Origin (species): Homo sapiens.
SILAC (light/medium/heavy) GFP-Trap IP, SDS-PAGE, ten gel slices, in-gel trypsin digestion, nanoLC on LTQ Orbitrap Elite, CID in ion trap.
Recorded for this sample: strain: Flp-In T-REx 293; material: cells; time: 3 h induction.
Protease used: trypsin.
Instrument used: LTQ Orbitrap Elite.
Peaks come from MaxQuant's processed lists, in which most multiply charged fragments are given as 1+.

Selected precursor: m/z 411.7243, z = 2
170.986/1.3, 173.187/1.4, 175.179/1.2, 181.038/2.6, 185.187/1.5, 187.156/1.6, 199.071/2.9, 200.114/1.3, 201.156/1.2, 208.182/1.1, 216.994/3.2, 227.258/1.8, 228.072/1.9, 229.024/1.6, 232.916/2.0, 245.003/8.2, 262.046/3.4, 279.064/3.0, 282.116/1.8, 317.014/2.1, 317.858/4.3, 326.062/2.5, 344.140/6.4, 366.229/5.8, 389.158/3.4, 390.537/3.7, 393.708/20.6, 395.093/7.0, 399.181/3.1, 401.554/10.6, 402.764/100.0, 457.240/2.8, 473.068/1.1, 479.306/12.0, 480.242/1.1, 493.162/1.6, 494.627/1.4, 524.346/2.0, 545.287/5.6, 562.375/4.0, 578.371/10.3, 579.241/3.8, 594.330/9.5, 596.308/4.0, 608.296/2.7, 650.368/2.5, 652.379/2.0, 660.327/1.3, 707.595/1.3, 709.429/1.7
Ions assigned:
y3 +ANR[Label:13C(6)]	366.229
y4 +L	479.306
y5 +V	578.371
b3 +DEV	344.140
b4 +L	457.240
Putative IDs:
#1 DEVLANR[Label:13C(6)], 60%
Measured neutral mass: 821.434 Da